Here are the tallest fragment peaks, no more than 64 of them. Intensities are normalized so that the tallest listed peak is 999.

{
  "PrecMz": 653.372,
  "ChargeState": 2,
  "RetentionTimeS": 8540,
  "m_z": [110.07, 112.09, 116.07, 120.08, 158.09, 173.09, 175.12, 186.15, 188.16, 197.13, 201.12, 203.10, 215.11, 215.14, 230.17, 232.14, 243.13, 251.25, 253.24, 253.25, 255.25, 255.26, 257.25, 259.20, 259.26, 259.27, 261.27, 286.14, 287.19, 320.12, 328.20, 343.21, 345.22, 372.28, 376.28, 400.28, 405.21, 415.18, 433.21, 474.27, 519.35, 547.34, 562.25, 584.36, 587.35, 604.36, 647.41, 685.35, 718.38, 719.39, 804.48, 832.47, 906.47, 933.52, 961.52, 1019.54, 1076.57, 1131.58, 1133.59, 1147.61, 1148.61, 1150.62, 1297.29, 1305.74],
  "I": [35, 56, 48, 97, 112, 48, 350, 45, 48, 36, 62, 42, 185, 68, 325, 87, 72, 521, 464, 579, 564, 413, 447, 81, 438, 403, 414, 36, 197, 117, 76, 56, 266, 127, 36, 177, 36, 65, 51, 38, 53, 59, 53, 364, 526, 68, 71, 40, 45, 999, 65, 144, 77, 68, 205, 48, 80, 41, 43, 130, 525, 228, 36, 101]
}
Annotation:
175.12,y1
232.14,y2
345.22,y3
474.27,y4
587.35,y5
906.47,y8
1019.54,y9
287.19,b1
400.28,b2
547.34,b3
604.36,b4
719.39,b5
832.47,b6
961.52,b7
158.09,y1-NH3
215.11,y2-NH3
328.20,y3-NH3
685.35,y6-NH3
259.20,a1
372.28,a2
519.35,a3
804.48,a6
933.52,a7
1305.74,parent
286.14,int. GDI
320.12,int. FGD
415.18,int. GDIE
433.21,int. LFGD
112.09,immonium R-NH3
120.08,immonium F
230.17,cleaved tag
Best match: (+229.16)-GLFGDIEIGR
How sure: high
PTMs: a TMT 6/10/11-plex tag on the N-terminus
Elemental formula: C56[13C]4H97N14[15N]O17
Calculated mass: 1304.7291 Da
Share of listed intensity explained: 43%
Protein: Uncharacterized protein (MGAL_10B092203B, A0A8B6FEC8)
Position in protein: 1315-1324
Organism: Mytilus galloprovincialis

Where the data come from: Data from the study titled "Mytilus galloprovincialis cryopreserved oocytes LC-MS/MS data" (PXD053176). The sample was sourced from Mytilus galloprovincialis. Sample details: material: oocytes; multiplexed conditions: seawater control, DMSO 1.5 M, ethylene glycol 1.5 M, each cryoprotectant with flash freezing or monitored slow freezing; fraction: 5. Protease used: trypsin. The experiment used LTQ Orbitrap Elite as its mass spectrometer.